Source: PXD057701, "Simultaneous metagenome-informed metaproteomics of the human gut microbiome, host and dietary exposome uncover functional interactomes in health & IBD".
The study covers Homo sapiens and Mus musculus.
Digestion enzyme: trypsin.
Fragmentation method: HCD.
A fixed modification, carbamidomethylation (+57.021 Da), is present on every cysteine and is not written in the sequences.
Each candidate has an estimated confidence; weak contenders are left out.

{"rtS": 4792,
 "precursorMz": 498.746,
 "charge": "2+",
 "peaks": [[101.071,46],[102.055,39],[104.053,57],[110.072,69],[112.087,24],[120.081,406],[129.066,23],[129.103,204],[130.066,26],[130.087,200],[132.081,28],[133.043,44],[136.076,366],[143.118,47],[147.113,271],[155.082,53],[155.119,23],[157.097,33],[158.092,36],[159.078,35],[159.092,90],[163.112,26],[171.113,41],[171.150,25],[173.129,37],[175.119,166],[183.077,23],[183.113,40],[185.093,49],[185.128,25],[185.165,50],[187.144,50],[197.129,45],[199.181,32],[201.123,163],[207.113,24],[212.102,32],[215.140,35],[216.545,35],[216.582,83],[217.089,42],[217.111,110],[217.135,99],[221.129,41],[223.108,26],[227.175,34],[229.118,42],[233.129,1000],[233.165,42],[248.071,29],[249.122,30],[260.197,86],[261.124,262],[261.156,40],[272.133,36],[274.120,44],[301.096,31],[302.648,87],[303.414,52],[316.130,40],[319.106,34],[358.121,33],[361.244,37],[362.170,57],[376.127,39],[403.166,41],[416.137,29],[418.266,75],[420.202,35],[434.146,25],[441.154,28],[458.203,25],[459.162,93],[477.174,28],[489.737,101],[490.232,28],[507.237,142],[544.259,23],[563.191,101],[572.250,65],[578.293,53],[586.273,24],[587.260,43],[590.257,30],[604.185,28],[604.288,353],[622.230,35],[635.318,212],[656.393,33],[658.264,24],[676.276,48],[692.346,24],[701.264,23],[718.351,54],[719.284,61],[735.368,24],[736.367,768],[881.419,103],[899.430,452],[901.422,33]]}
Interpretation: PYTGCGTIK
Conf.: 0.99
Elemental formula: C43H69N11O14S
Monoisotopic mass: 995.4746 Da
Share of listed intensity explained: 56%
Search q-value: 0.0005
Organism: Mus musculus
Observed mass: 995.477 Da
Peptide ends: one end was not made by the enzyme
Order taken from the database: none
Interpreted peaks: 129.103: y1-H2O; 130.087: y1-NH3; 133.043: imm(C(cam)); 136.076: imm(Y); 147.113: y1; 159.078: internal TG; 187.144: internal TI-CO; 197.129: internal TI-H2O; 201.123: y4-NH3++; 215.140: internal TI; 233.129: a2; 260.197: y2; 261.124: b2; 301.096: internal TGC-H2O; 319.106: internal TGC; 361.244: y3; 362.170: b3; 376.127: internal TGCG; 418.266: y4; 489.737: parent-H2O++; 490.232: parent-NH3++; 578.293: y5; 635.318: y6; 718.351: y7-H2O; 719.284: b7-H2O; 736.367: y7; 881.419: y8-H2O; 899.430: y8